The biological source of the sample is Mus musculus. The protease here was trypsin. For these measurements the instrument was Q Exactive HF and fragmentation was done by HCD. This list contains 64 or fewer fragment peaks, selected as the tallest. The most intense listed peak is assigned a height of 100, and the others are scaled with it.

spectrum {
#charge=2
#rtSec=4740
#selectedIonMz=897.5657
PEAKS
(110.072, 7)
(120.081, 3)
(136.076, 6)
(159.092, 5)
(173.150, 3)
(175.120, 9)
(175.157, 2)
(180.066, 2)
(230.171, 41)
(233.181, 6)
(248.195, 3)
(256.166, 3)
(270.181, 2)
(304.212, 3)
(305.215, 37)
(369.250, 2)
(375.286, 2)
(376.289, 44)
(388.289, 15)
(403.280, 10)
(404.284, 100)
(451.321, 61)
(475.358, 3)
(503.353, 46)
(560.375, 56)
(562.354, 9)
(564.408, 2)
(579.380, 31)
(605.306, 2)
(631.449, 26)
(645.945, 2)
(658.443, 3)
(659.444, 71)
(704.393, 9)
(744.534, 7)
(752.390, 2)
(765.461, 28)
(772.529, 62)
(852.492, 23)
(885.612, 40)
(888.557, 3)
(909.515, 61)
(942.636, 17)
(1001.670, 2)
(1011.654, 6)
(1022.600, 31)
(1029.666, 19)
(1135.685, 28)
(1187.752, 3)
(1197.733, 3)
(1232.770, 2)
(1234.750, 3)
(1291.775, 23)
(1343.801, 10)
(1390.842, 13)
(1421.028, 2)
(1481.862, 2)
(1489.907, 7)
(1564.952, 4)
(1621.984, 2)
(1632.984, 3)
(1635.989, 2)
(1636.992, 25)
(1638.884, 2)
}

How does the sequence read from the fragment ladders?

Given a precursor m/z of 897.5657 and a charge of 2+, the neutral mass equals 1793.117 Da.

y series, read from the C-terminus, starting from water plus a proton (19.018):
y1 451.321: +432.303 = K(+304.21)
y2 579.380: +128.059 = Q
y3 765.461: +186.081 = W
y4 852.492: +87.031 = S
y5 909.515: +57.023 = G
y6 1022.600: +113.085 = L/I
y7 1135.685: +113.085 = L/I
y8 1234.750: +99.065 = V
y9 1291.775: +57.025 = G
y10 1390.842: +99.067 = V
How far from the last y ion to MH+? 403.28 = V with the terminal +304.21

b series (read from the N-terminus; start 1.007, a proton):
b1 404.284: +403.277 = V with the terminal +304.21
b2 503.353: +99.069 = V
b3 560.375: +57.022 = G
b4 659.444: +99.069 = V
b5 772.529: +113.085 = L/I
b6 885.612: +113.083 = L/I
b7 942.636: +57.024 = G
b8 1029.666: +87.030 = S
b10 1343.801: +314.135 = tentatively Q + W, order unknown
MH+ less water exceeds the last b ion by 432.31, corresponding to K(+304.21)

So the match is (tmtpro)-VVGVLLGSWQK(tmtpro), and its mass works out to 1793.106 Da. These steps cannot tell L from I.

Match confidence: confident, 99%
Fragment matches: 159.092 = Imm-W; 256.166 = int VGV; 270.181 = int GVL; 305.215 = whole tag; 369.250 = int VGVL; 376.289 = a1; 404.284 = b1; 451.321 = y1; 475.358 = a2; 503.353 = b2; 560.375 = b3; 562.354 = y2-17; 579.380 = y2; 631.449 = a4; 659.444 = b4; 744.534 = a5; 765.461 = y3; 772.529 = b5; 852.492 = y4; 885.612 = b6; 888.557 = parent-18^2; 909.515 = y5; 942.636 = b7; 1001.670 = a8; 1011.654 = b8-18; 1022.600 = y6; 1029.666 = b8; 1135.685 = y7; 1197.733 = b9-18; 1234.750 = y8; 1291.775 = y9; 1343.801 = b10; 1390.842 = y10